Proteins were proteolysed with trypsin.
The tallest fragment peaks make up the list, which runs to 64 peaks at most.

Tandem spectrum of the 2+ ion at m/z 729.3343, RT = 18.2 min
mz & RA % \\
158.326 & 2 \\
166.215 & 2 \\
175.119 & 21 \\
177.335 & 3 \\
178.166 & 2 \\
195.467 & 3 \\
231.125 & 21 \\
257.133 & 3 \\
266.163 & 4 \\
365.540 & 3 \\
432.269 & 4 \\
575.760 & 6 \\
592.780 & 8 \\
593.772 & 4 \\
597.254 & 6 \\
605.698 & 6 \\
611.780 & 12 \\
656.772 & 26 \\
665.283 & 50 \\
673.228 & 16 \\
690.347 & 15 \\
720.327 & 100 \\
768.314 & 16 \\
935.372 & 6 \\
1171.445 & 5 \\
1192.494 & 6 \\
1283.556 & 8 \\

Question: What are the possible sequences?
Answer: KHEEEDEETRR (0.95)

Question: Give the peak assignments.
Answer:
* 720.327 = parent-H2O++
* 665.283 = y_10++
* 656.772 = y_10-NH3++
* 175.119 = y_1+
* 768.314 = b_6+
* 690.347 = y_5+
* 1283.556 = b_10+
* 1192.494 = y_9+
* 432.269 = y_3+
* 266.163 = b_2+

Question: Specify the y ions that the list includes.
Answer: y1, y3, y5, y9 and y10.

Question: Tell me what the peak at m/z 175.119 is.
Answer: m/z 175.119, ion y_1+, the last residue (R), charge 1+.